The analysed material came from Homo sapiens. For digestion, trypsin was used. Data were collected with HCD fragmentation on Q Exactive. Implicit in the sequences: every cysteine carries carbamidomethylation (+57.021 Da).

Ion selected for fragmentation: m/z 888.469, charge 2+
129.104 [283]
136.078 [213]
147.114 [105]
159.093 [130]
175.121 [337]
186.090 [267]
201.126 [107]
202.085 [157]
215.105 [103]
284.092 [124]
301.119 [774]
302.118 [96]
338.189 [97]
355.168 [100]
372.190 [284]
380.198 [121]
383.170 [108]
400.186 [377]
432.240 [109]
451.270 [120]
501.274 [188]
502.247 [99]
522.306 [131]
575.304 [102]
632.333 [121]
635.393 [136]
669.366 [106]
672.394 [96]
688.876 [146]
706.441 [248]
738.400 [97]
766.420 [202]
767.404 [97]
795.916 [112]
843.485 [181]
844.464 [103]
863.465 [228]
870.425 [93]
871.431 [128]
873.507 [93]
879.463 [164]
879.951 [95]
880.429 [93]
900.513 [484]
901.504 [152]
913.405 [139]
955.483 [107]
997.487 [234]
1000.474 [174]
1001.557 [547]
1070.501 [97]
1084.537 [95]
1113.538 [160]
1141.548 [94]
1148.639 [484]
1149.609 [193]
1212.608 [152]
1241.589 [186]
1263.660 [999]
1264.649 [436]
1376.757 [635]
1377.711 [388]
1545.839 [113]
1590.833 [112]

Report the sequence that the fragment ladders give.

Since the precursor at m/z 888.469 has charge 2+, its neutral mass is 1774.923 Da.

y series, C-terminal residue first, counted from water plus a proton (19.018):
y1 175.121: +156.103 = R
y2 338.189: +163.068 = Y
y3 451.270: +113.081 = L/I
y4 522.306: +71.036 = A
y5 635.393: +113.087 = L/I
y6 706.441: +71.048 = A
y7 843.485: +137.044 = H
y8 900.513: +57.028 = G
y9 1001.557: +101.044 = T
y10 1148.639: +147.082 = F
y11 1263.660: +115.021 = D
y12 1376.757: +113.097 = L/I
y14 1590.833: +214.076 = possibly D + V (order not shown)
How far from the last y ion to MH+? 185.10 = possibly A + N, or G + K, or G + Q (order not shown)

Reading the b ions from the N-terminus, with a proton (1.007) as the start:
b2 186.090: +185.083 = possibly A + N, or G + Q (order not shown)
b3 301.119: +115.029 = D
b4 400.186: +99.067 = V
b? 1070.501: +670.315 = a stretch of undetermined residues
b? 1141.548: +71.047 = A

Together the steps give <185.083>DVLDFTGHALALYR, with each open stretch written as its mass. L is written for L/I.

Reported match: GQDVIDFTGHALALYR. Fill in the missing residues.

185.083 Da is GQ, whose residues add up to 185.080.
Whole peptide: calculated 1774.900 Da, measured 1774.923.

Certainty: near certain, 99%
Fragment annotation: {"136.08": "Imm-Y", "175.12": "y1", "186.09": "b2", "215.11": "internal DV", "284.09": "b3-17", "301.12": "b3", "338.19": "y2", "372.19": "a4", "400.19": "b4", "451.27": "y3", "501.27": "y9(2+)", "522.31": "y4", "632.33": "y11(2+)", "635.39": "y5", "688.88": "y12(2+)", "706.44": "y6", "738.40": "y13(2+)", "795.92": "y14(2+)", "843.49": "y7", "879.46": "p-18(2+)", "879.95": "p-17(2+)", "900.51": "y8", "1001.56": "y9", "1070.50": "b10", "1113.54": "a11", "1141.55": "b11", "1148.64": "y10", "1263.66": "y11", "1376.76": "y12", "1590.83": "y14"}